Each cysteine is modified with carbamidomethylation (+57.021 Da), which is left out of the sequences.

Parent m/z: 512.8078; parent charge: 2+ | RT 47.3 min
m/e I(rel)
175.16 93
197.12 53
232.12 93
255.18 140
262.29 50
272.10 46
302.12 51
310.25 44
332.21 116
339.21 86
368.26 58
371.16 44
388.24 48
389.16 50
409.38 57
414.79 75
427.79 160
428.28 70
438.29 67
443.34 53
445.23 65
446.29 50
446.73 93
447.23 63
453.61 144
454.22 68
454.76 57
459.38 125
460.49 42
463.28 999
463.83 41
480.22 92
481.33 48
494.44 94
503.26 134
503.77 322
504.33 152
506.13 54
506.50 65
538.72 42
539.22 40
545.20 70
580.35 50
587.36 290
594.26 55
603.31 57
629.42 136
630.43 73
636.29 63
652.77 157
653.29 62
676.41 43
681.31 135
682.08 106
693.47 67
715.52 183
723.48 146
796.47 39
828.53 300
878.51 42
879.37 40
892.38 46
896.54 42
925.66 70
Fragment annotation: 332.21: y3 +GQK; 445.23: y4 +I; 587.36: y6 +AA; 715.52: y7 +Q; 828.53: y8 +L; 925.66: y9 +P; 463.28: y9 2+; 197.12: b2 +VP; 310.25: b3 +L; 438.29: b4 +Q; 580.35: b6 +AA; 693.47: b7 +I; 878.51: b9 +GQ; 428.28: y4-NH3; 676.41: b7-NH3; 503.77: parent-H2O 2+
Candidate: VPLQAAIGQK
Match confidence: 0.99
Mods: none; Formula: C46H81N13O13; Precursor mass error: -6.5 ppm; Explained intensity: 43%; Cleavages seen: 7 of 9; Taxon: Prymnesium parvum

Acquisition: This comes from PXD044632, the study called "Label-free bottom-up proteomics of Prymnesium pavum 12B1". organism=Prymnesium parvum. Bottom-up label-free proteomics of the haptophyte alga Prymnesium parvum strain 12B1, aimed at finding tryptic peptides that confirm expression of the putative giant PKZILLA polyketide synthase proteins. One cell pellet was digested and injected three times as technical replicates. Sample conditions: strain: 12B1; material: lyophilized cell pellet; extract: tryptic peptides (urea/SDS lysate). Protease: trypsin. Measured on Orbitrap Fusion (CID). Fragments were measured at unit resolution, so match them within 0.5 m/z.